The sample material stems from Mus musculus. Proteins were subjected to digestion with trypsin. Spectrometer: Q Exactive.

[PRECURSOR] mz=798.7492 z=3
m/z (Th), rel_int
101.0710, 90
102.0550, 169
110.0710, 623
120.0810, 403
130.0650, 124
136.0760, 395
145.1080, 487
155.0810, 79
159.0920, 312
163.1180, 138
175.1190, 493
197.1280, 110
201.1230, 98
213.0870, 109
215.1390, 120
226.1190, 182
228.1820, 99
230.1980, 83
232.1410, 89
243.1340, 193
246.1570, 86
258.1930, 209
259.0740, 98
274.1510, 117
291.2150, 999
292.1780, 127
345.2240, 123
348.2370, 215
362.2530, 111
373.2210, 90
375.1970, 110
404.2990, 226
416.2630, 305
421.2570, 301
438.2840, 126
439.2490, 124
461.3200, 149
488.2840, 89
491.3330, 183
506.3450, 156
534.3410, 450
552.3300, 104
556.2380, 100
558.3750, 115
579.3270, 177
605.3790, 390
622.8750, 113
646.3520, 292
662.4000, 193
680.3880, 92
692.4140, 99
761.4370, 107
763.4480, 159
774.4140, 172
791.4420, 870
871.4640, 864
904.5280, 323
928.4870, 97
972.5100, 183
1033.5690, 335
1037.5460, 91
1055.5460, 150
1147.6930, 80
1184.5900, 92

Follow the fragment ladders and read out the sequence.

From precursor m/z 798.7492 and charge 3+, the neutral mass comes to 2393.226 Da.

The y-ion series, read from the C-terminus, with a start of 19.018 (water plus a proton):
y1 175.1190: +156.1012 = R
y3 375.1970: +200.0780 = a gap that may be A + E (this step gives no order)
y4 488.2840: +113.0870 = L/I
y6 646.3520: +158.0680 = a gap that may be A + S, or G + T (this step gives no order)
y7 774.4140: +128.0620 = Q
y8 871.4640: +97.0500 = P
y9 972.5100: +101.0460 = T
Step from the last y ion to MH+: 1421.72 = an unread stretch

The b series goes from the N-terminus, and its starting value is a proton (1.007):
b1 258.1930: +257.1857 = L/I with the terminal +144.10
b2 421.2570: +163.0640 = Y
b3 534.3410: +113.0840 = L/I
b4 605.3790: +71.0380 = A
b5 662.4000: +57.0210 = G
b6 791.4420: +129.0420 = E
b7 904.5280: +113.0860 = L/I
b8 1033.5690: +129.0410 = E

Across the two ladders, b 1033.5690 to the complement of y 972.5100: 389.16 = an unread stretch

Partial sequence: (itraq4)-LYLAGELE<389.16>TPQ<158.0680>L<200.0780>R. Mass does not tell L from I, so L stands for either.

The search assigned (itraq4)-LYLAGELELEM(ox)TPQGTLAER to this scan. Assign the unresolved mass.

LEM(ox) accounts for the 389.16 gap (calc. 389.162).
GT accounts for the 158.0680 gap (calc. 158.069).
AE accounts for the 200.0780 gap (calc. 200.080).
Calculated mass 2393.227 Da; observed 2393.226 Da.

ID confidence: secure
Matched peaks: 101.0710 [imm Q], 102.0550 [imm E], 136.0760 [imm Y], 145.1080 [tag ion], 175.1190 [y1+], 197.1280 [int TL-H2O], 215.1390 [int TL], 226.1190 [int PQ], 230.1980 [a1+], 243.1340 [int EL], 258.1930 [b1+], 375.1970 [y3+], 421.2570 [b2+], 488.2840 [y4+], 506.3450 [a3+], 534.3410 [b3+], 605.3790 [b4+], 646.3520 [y6+], 662.4000 [b5+], 763.4480 [a6+], 774.4140 [y7+], 791.4420 [b6+], 871.4640 [y8+], 904.5280 [b7+], 972.5100 [y9+], 1033.5690 [b8+], 1055.5460 [y10-CH4SO+], 1184.5900 [y11-CH4SO+]